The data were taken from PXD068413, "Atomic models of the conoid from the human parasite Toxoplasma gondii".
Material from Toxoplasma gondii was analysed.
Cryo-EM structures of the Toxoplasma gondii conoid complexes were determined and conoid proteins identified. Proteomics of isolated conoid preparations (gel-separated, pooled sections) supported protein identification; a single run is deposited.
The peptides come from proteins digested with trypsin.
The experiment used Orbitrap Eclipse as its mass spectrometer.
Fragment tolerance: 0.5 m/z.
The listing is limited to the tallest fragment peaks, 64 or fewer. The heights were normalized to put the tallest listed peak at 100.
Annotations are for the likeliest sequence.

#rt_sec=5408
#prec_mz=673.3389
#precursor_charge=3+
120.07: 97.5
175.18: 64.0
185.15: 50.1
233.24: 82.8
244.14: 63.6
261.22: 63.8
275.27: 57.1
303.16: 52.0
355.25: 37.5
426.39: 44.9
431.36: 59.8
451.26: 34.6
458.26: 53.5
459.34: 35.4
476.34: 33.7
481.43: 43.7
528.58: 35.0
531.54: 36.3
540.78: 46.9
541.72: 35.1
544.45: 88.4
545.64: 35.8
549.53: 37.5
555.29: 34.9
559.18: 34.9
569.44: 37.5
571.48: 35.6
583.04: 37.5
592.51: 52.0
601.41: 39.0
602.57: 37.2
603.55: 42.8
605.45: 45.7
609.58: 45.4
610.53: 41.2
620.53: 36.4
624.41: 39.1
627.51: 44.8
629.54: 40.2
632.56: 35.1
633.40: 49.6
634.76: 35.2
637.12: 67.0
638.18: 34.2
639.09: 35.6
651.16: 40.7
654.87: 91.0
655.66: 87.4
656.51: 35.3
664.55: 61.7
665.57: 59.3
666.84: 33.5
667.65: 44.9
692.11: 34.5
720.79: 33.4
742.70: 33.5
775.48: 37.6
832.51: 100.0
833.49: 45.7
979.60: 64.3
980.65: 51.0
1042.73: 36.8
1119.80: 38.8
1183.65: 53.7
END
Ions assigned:
y1	175.18
y2	303.16
y3	431.36
y4	544.45
y6	832.51
y7	979.60
y9	1183.65
y9^2	592.51
b2	261.22
b5	476.34
a2	233.24
precursor-H2O^3	667.65
immonium F	120.07
y4+i	545.64
y6+i	833.49
y7+i	980.65
Top hit: IFAGSIFVGM[+15.9949]FC[+57.0215]QLQQR (99%)
Modified residues: oxidation on M10 and carbamidomethylation on C12
Theoretical neutral mass: 2016.9914 Da
Error: +1.7 ppm
Bonds covered: 9 of 16
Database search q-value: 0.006
Protein: Myosin H (TGME49_243250, A0A125YQD4)